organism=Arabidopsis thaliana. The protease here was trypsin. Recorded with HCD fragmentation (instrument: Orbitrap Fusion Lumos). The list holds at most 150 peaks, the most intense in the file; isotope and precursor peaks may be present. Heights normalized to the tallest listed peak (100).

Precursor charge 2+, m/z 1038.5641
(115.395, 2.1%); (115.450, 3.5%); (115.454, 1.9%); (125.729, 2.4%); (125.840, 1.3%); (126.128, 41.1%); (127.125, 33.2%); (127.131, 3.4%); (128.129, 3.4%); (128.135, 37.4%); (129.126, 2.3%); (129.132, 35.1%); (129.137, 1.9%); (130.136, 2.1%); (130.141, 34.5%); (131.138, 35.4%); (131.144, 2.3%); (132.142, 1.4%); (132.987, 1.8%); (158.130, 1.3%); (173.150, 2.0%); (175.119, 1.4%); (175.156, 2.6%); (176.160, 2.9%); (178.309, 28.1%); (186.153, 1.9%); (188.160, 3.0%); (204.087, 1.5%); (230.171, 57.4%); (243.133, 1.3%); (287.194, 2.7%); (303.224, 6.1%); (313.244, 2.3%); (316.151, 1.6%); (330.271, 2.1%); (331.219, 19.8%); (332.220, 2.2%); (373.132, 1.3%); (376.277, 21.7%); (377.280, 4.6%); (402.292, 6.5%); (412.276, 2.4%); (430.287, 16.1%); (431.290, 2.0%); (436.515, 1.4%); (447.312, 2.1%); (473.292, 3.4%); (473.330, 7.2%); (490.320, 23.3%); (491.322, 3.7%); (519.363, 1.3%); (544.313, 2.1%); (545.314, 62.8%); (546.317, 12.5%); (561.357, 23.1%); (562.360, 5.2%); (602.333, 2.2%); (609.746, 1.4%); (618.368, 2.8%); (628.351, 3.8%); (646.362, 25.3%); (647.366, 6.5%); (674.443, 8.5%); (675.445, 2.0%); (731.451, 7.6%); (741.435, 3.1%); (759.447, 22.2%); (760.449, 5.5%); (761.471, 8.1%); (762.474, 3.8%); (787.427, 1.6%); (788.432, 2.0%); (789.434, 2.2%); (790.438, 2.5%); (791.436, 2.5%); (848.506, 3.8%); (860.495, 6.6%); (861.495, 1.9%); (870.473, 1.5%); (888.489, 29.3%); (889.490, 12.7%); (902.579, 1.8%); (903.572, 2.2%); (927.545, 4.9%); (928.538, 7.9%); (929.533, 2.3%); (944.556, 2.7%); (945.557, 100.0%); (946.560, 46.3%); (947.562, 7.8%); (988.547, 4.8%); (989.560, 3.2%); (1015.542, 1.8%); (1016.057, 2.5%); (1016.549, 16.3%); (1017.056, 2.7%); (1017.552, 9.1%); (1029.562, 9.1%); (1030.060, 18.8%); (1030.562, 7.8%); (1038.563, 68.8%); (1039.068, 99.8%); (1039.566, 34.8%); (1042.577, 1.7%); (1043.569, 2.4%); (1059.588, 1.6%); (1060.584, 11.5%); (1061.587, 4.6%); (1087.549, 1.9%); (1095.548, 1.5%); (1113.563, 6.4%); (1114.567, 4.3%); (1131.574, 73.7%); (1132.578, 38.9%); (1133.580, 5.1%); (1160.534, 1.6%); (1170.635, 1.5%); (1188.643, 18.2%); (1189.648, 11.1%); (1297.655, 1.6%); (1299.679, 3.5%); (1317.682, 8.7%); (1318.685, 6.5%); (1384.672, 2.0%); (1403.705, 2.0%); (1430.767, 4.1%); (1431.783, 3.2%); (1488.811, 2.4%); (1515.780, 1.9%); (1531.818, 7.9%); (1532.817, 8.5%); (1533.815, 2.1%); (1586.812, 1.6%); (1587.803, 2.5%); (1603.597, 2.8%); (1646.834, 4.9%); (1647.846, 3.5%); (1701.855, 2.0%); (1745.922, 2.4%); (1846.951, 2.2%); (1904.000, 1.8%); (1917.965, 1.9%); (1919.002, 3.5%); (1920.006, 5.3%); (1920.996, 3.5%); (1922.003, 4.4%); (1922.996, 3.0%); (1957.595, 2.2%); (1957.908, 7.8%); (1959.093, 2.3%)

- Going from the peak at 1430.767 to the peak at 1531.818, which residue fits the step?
  The gap is 101.051, which matches threonine (T), residue mass 101.048.

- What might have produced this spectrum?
  [TMT6plex]-TVDTLEGADPSSLANK[TMT6plex]
Probability correct: 99%

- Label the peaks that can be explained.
  945.557 is y_7 | 1039.068 is precursor 2+ 13C | 1131.574 is b_9 | 1038.563 is precursor 2+ | 545.314 is b_3 | 230.171 is intact tag | 946.560 is y_7 13C | 126.128 is tag reporter | 1132.578 is b_9 13C | 128.135 is tag reporter | 131.138 is tag reporter | 129.132 is tag reporter | 1039.566 is precursor 2+ 13C2 | 130.141 is tag reporter | 127.125 is tag reporter | 888.489 is b_6 | 646.362 is b_4 | 490.320 is y_2 | 561.357 is y_3 | 759.447 is b_5 | 376.277 is y_1 | 331.219 is b_1 | 1030.060 is precursor-NH3 2+ | 1188.643 is y_10 | 1016.549 is b_8 | 430.287 is b_2 | 889.490 is b_6 13C | 546.317 is b_3 13C | 1060.584 is y_8 | 1189.648 is y_10 13C | 1029.562 is precursor-H2O 2+ | 1017.552 is b_8 13C | 1317.682 is y_11 | 1532.817 is y_13 13C | 674.443 is y_4 | 761.471 is y_5 | 928.538 is y_7-NH3 | 1531.818 is y_13 | 947.562 is y_7 13C2 | 1030.562 is precursor-NH3 2+ 13C | 731.451 is a_5 | 860.495 is a_6 | 647.366 is b_4 13C | 1318.685 is y_11 13C | 402.292 is a_2 | 1113.563 is b_9-H2O | 303.224 is a_1 | 760.449 is b_5 13C | 562.360 is y_3 13C | 1133.580 is b_9 13C2 | 1646.834 is y_14 | 927.545 is y_7-H2O | 988.547 is a_8 | 377.280 is y_1 13C | 1061.587 is y_8 13C | 1114.567 is b_9-H2O 13C | 1430.767 is y_12 | 762.474 is y_5 13C | 848.506 is y_6 | 628.351 is b_4-H2O | 491.322 is y_2 13C | 1299.679 is y_11-H2O | 1647.846 is y_14 13C | 473.292 is y_2-NH3 | 127.131 is tag reporter | 128.129 is tag reporter | 1431.783 is y_12 13C | 741.435 is b_5-H2O | 618.368 is a_4 | 1587.803 is b_14 13C | 412.276 is b_2-H2O | 1043.569 is y_8-NH3 | 1745.922 is y_15 | 131.144 is tag reporter | 129.126 is tag reporter | 332.220 is b_1 13C | 130.136 is tag reporter | 1533.815 is y_13 13C2 | 675.445 is y_4 13C | 431.290 is b_2 13C | 1384.672 is b_12-H2O | 1515.780 is b_13 | 129.137 is tag reporter | 861.495 is a_6 13C | 1042.577 is y_8-H2O | 1586.812 is b_14 | 316.151 is int. VDT | 1297.655 is b_11-H2O | 870.473 is b_6-H2O | 1170.635 is y_10-H2O | 132.142 is tag reporter 13C | 243.133 is int. LE

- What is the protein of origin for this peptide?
  Monothiol glutaredoxin-S17 (GRXS17, Q9ZPH2), residues 86 to 101; it is shared, with other genes numbering 7.

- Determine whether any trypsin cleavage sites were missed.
  No, none.